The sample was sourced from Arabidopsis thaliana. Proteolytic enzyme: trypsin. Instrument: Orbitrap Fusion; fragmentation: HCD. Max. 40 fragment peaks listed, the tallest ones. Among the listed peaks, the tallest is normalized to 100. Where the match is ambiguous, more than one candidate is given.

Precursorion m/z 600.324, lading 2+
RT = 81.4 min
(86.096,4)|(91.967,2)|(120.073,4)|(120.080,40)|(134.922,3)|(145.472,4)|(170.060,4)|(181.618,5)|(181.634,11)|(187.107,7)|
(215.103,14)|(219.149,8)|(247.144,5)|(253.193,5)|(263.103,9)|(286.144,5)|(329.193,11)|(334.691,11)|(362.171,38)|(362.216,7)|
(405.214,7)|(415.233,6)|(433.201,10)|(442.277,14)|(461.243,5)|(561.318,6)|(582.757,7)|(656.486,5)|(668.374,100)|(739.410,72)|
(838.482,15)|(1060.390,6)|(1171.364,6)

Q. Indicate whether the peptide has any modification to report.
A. No modifications to list.

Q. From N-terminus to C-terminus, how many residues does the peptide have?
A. 11 residues.

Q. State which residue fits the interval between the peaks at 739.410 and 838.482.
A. Gap: 99.072 | Match: valine (V) | Residue mass: 99.068

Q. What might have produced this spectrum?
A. VDFVAPELPGR
Probability correct: 0.99

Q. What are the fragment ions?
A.
668.374  y6
739.410  y7
120.080  immonium F
362.171  b3
838.482  y8
442.277  y4
215.103  b2
334.691  y6++
329.193  y3
263.103  DF internal
219.149  FV-CO internal
187.107  a2
415.233  FVAP internal
247.144  FV internal
461.243  b4
86.096  immonium L/I

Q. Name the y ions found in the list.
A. y3, y4, y6, y7 and y8.